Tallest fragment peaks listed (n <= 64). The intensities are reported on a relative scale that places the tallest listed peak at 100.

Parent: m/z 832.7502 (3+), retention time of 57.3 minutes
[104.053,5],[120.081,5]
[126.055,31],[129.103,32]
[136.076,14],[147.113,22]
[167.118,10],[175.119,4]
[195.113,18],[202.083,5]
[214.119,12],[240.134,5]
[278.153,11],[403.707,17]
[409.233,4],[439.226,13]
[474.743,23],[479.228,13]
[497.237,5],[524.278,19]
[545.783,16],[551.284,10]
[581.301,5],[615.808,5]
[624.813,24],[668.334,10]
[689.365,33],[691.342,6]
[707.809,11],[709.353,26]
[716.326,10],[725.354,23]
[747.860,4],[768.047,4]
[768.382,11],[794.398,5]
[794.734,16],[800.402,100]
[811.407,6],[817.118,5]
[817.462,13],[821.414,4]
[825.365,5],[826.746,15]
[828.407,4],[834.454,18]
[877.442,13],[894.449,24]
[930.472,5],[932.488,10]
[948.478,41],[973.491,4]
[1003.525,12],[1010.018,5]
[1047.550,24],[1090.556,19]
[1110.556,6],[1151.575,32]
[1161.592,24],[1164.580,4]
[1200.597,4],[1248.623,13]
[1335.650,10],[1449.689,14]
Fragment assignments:
147.113 → y1 +K
278.153 → y2 +M
479.228 → y4 +SN
689.365 → y6 +PL
817.462 → y7 +K
409.233 → y7^2+
932.488 → y8 +D
1003.525 → y9 +A
1090.556 → y10 +S
545.783 → y10^2+
581.301 → y11^2+ +A
624.813 → y12^2+ +S
668.334 → y13^2+ +S
1449.689 → y14 +N
725.354 → y14^2+
894.449 → y18^2+
973.491 → y20^2+ +SA
1151.575 → y24^2+
768.047 → y24^3+
800.402 → y25^3+ +P
195.113 → b2 +PP
551.284 → b6
709.353 → b8 +SA
877.442 → b10 +PA
948.478 → b11 +A
1047.550 → b12 +V
1161.592 → b13 +N
1248.623 → b14 +S
1335.650 → b15 +S
129.103 → y1-H2O
615.808 → y12-H2O^2+
691.342 → b8-H2O
930.472 → b11-H2O
167.118 → a2
826.746 → precursor-H2O^3+
202.083 → internal-NS
214.119 → internal-VN
240.134 → internal-APA
104.053 → Imm-M
768.382 → y24^3+ M+1
Suggested sequence: PPPSTASAPAAVNSSASADKPLSNMK
Estimated probability: 0.99
Close rivals: -
Formula: C105H174N30O38S
Monoisotopic mass: 2495.2326 Da
Precursor error: -1.5 ppm
Share of listed intensity explained: 74%
Bonds covered: 18 of 25
Source protein: Poly [ADP-ribose] polymerase 1 (PARP1, P09874)
Organism: Homo sapiens
Measured neutral mass: 2495.229 Da

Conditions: The sample was obtained from Homo sapiens. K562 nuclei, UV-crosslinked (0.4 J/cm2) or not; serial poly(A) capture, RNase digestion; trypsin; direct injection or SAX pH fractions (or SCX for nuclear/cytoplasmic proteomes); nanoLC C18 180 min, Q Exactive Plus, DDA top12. Sample conditions: strain: K562; material: nuclear fraction; extract: total protein; method: nanoLC-MS/MS Q Exactive Plus, data-dependent. Ion dissociation was performed by HCD.